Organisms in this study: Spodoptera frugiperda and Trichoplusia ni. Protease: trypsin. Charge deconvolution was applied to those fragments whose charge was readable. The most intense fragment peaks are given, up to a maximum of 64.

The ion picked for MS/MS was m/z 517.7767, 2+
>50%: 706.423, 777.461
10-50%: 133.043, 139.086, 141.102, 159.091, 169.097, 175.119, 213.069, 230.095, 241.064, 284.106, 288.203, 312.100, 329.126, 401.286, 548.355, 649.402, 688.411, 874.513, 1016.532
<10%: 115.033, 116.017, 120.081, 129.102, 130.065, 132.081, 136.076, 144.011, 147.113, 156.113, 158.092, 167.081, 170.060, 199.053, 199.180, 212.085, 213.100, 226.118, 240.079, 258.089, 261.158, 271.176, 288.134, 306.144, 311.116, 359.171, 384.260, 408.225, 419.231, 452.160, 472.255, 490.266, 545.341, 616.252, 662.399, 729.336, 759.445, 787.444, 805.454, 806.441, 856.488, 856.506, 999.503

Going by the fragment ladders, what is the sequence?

Neutral precursor mass: 1033.539 Da, from m/z 517.7767 at charge 2+.

From a start of water plus a proton (19.018), the y ions read from the C-terminal end:
y1 175.119: +156.101 = R
y2 288.203: +113.084 = L/I
y3 401.286: +113.083 = L/I
y4 548.355: +147.069 = F
y5 649.402: +101.047 = T
y6 706.423: +57.021 = G
y7 777.461: +71.038 = A
y8 874.513: +97.052 = P
How far from the last y ion to MH+? 160.03 = C(+57.02)

In the b series, reading runs from the N-terminus and begins at a proton (1.007):
b2 258.089: +257.082 = possibly C(+57.02) + P, or E + Q
b3 329.126: +71.037 = A

The match is C(+57.02)PAGTFLLR (calculated mass 1033.538 Da). These steps cannot tell L from I.

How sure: 99%
Annotated peaks:
* 120.08 = imm F
* 133.04 = a1
* 141.10 = PA-28 internal
* 158.09 = y1-17
* 169.10 = PA internal
* 175.12 = y1
* 226.12 = PAG internal
* 230.10 = a2
* 240.08 = b2-18
* 258.09 = b2
* 261.16 = FL internal
* 271.18 = y2-17
* 288.13 = GTF-18 internal
* 288.20 = y2
* 306.14 = GTF internal
* 311.12 = b3-18
* 329.13 = b3
* 384.26 = y3-17
* 401.29 = y3
* 419.23 = GTFL internal
* 548.36 = y4
* 616.25 = b6-18
* 649.40 = y5
* 688.41 = y6-18
* 706.42 = y6
* 729.34 = b7-18
* 759.45 = y7-18
* 777.46 = y7
* 856.51 = y8-18
* 874.51 = y8